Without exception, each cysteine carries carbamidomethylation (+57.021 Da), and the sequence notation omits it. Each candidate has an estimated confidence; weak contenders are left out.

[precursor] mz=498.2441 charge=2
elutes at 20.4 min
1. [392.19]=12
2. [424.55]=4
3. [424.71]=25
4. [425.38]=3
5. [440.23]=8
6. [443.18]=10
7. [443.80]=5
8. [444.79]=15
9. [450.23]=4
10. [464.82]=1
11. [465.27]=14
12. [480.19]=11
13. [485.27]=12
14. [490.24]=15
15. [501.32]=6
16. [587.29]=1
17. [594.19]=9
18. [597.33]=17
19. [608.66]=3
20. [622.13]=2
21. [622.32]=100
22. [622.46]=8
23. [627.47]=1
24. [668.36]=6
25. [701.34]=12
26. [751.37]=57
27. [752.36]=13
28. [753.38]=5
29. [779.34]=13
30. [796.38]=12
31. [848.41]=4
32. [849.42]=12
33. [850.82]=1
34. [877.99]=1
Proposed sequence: FPEGTAFAR
Estimated probability: 85%
PTMs: none
Molecular formula: C46H66N12O13
Calculated mass: 994.4872 Da
Precursor error: -13.6 ppm
Intensity explained: 44%
Labelled peaks: 622.32 is y6+, 751.37 is y7+, 424.71 is y8++, 848.41 is y8+

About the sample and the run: Biological source: Periconia digitata. The sample: strain: Y3 (CNCM I-4278); material: mycelium. Protease for the digest: trypsin. Tandem mass spectra were obtained on timsTOF Pro.